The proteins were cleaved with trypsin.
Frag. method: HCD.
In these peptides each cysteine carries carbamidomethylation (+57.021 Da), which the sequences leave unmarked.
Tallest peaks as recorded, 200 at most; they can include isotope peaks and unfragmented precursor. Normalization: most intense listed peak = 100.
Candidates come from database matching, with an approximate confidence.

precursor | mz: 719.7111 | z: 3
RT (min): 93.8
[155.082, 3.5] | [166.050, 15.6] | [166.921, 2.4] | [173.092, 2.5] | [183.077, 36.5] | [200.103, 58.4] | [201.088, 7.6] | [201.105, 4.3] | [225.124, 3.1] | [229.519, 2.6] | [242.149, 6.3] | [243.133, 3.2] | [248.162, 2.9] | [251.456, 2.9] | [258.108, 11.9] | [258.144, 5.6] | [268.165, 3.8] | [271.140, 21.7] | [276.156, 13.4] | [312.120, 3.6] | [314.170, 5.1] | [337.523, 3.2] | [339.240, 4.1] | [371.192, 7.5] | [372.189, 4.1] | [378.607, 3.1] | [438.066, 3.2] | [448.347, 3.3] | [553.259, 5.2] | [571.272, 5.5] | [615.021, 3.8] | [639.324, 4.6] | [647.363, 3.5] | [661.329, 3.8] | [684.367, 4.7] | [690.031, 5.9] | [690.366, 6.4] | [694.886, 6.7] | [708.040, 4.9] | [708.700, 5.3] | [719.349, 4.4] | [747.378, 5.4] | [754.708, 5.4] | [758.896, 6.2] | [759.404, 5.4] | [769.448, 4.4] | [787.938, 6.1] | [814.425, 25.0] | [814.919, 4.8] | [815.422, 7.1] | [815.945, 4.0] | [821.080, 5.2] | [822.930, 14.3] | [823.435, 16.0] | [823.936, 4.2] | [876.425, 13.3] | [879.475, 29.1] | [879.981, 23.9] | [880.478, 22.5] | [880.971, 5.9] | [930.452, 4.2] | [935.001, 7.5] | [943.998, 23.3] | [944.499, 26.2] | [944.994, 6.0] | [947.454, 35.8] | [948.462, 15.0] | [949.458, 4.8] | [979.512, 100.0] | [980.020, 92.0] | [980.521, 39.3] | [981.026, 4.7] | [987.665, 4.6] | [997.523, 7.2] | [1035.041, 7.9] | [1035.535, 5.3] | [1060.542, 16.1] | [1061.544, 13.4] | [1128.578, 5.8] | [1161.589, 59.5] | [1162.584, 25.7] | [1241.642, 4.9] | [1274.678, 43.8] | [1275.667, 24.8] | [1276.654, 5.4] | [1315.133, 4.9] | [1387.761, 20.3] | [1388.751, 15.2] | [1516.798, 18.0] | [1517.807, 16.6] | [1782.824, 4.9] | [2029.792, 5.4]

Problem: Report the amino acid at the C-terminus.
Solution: Lysine (K).

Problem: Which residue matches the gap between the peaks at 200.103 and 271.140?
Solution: Spacing 71.037 -> alanine (A), residue mass 71.037.

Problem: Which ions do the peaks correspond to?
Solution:
- y2 +EK, 276.16
- y5 +RWE, 747.38
- y6 +E, 876.43
- y7 +A, 947.45
- y8 +I, 1060.54
- y9 +T, 1161.59
- y10 +L, 1274.68
- y11 +L, 1387.76
- y12 +E, 1516.80
- y12 2+, 758.90
- y13 2+ +Q, 822.93
- y14 2+ +L, 879.48
- y15 2+ +E, 944.00
- y16 2+ +A, 979.51
- b2 +AQ, 200.10
- b3 +A, 271.14
- y2-H2O, 258.14
- y13-NH3 2+, 814.43
- y15-H2O 2+, 935.00
- y17-NH3 2+, 1035.04
- b2-NH3, 183.08
- int(AE-CO), 173.09
- int(AE), 201.09
- int(EL-H2O), 225.12
- int(LQ), 242.15
- int(EL), 243.13
- int(QE), 258.11
- int(AEL), 314.17
- int(ELQ), 371.19
- b2 iso1, 201.11
- y13 2+ iso1, 823.44
- y13 2+ iso2, 823.94
- y14 2+ iso1, 879.98
- y14 2+ iso2, 880.48
- y15 2+ iso1, 944.50
- y15 2+ iso2, 944.99
- y7 iso1, 948.46
- y7 iso2, 949.46
- y16 2+ iso1, 980.02
- y16 2+ iso2, 980.52
- y16 2+ iso3, 981.03
- y17-NH3 2+ iso1, 1035.54
- y8 iso1, 1061.54
- y9 iso1, 1162.58
- y12 iso1, 1517.81

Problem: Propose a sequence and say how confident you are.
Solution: AQAELQELLTIAERWEEK (prob. 99%)